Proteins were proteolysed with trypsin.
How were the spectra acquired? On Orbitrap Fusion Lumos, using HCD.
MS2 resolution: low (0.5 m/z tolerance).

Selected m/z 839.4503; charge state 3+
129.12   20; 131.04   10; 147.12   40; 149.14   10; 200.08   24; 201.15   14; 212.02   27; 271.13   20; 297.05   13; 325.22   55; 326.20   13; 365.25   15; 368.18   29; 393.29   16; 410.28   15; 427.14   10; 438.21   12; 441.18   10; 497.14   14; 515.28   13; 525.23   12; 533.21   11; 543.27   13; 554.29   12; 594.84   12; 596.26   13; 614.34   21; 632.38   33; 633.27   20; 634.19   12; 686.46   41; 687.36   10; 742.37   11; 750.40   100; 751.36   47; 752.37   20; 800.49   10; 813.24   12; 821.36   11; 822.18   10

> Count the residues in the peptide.
23 residues.

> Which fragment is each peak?
129.12: y(1)-18; 147.12: y(1); 441.18: y(3); 515.28: a(5); 525.23: b(5)-18; 543.27: b(5); 554.29: y(4); 596.26: b(6)-18; 614.34: b(6); 742.37: b(7); 750.40: y(6); 751.36: y(6) isotope

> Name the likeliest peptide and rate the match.
1. VTTQLAQADSSQVPNLIPVLM(ox)FK | 0.99

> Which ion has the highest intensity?
m/z 750.40 is due to y(6), that is, the last 6 residues (PVLMFK), charge 1+.